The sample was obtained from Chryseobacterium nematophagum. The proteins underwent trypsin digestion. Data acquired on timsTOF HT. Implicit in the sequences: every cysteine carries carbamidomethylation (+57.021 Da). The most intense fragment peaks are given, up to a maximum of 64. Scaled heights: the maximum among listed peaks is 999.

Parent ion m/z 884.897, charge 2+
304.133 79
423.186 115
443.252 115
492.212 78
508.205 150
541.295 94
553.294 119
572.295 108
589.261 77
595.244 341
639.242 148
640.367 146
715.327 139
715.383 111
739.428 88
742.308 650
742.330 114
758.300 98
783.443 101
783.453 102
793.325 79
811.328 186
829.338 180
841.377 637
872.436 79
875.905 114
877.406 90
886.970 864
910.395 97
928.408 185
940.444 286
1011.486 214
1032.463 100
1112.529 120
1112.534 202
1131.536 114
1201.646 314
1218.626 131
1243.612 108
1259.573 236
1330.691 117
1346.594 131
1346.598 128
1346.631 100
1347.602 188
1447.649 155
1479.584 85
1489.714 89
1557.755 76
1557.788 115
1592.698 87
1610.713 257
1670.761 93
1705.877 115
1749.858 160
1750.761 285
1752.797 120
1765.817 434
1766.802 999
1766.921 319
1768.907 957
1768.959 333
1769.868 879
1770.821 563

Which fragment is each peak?
508.21 y4; 595.24 y5; 742.31 y6; 841.38 y7; 940.44 y8; 1011.49 y9; 1112.53 y10; 1259.57 y11; 1346.60 y12; 1447.65 y13; 1610.71 y14; 423.19 b4; 758.30 b7; 829.34 b8; 928.41 b9; 715.33 y13-18^2; 1592.70 y14-18; 304.13 b3-18; 492.21 b5-18; 639.24 b6-18; 811.33 b8-18; 910.40 b9-18; 1347.60 y12 iso1

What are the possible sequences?
ASYTSM(ox)TAVVFSDDMK, almost certain

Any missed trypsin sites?
It has none.

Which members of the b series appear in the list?
b4, b7, b8 and b9.

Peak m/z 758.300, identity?
It is b7 at m/z 758.300: the first 7 residues (ASYTSMT), charge 1+.